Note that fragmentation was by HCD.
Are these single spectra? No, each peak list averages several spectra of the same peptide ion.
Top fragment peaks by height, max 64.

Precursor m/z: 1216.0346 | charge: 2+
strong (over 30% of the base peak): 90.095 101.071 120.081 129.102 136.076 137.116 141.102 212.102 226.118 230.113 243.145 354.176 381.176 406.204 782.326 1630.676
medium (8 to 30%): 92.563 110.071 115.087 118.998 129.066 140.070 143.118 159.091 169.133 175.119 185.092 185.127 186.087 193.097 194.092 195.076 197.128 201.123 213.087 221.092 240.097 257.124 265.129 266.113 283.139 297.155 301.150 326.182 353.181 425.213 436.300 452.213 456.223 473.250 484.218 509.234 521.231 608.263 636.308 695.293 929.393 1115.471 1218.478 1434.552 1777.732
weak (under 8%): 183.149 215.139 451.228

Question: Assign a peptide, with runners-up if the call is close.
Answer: QTAPAGQFPVSECWFSSSDSSGR 0.99

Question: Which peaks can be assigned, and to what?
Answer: 175.119 (y1), 406.204 (y4), 521.231 (y5), 608.263 (y6), 695.293 (y7), 782.326 (y8), 929.393 (y9), 1115.471 (y10), 1218.478 (y11), 1434.552 (y13), 1630.676 (y15), 1777.732 (y16), 230.113 (b2), 301.150 (b3), 212.102 (b2-H2O), 213.087 (b2-NH3), 283.139 (b3-H2O), 381.176 (b4-NH3), 451.228 (b5-H2O), 452.213 (b5-NH3), 509.234 (b6-NH3), 636.308 (b7-H2O), 101.071 (a1), 129.066 (internal AG), 169.133 (internal PV-CO), 186.087 (internal GQ), 197.128 (internal PV), 226.118 (internal PAG), 257.124 (internal AGQ), 297.155 (internal APAG), 354.176 (internal PAGQ), 120.081 (imm F), 159.091 (imm W)